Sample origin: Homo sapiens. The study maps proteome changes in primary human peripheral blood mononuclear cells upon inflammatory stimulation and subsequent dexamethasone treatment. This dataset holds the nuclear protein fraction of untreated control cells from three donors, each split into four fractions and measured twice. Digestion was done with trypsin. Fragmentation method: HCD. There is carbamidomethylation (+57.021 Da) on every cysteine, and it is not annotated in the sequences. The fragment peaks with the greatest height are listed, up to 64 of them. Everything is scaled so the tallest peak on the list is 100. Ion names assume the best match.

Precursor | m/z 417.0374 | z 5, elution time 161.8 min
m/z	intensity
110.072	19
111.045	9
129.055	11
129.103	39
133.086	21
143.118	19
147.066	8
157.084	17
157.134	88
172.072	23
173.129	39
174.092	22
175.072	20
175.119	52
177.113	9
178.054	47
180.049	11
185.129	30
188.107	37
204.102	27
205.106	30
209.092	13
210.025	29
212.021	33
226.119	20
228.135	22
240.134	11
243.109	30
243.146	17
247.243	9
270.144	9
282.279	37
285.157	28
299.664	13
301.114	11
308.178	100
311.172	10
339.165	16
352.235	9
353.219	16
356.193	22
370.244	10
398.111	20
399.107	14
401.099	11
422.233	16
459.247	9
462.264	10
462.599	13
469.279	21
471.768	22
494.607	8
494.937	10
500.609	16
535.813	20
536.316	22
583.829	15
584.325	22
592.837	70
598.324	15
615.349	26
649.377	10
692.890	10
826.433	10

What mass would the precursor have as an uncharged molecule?
M = (m/z − 1.00728) × 5 = 2080.151 Da.

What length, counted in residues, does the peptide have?
18 residues long.

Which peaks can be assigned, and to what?
imm(H) at 110.072; a2 at 157.134; int(NG) at 172.072; y1 at 175.119; b2 at 185.129; int(LN) at 228.135; int(NK) at 243.146; int(LNG) at 285.157; y4-NH3 2+ at 299.664; y4 2+ at 308.178; y6 2+ at 422.233; y11 3+ at 462.264; y11 3+ isotope at 462.599; b5 at 469.279; y7 2+ at 471.768; y12 3+ at 500.609; y8 2+ at 535.813; y8 2+ isotope at 536.316; y9-H2O 2+ at 583.829; b16 3+ at 584.325; y9 2+ at 592.837; y4-NH3 at 598.324; y4 at 615.349; y10 2+ at 649.377; y11 2+ at 692.890; y6-NH3 at 826.433

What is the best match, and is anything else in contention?
AILNGIDSINKVLDHFRR
Match confidence: almost certain

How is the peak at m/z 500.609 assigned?
The identity of the m/z 500.609 peak is y12 3+: the last 12 residues (DSINKVLDHFRR), charge 3+.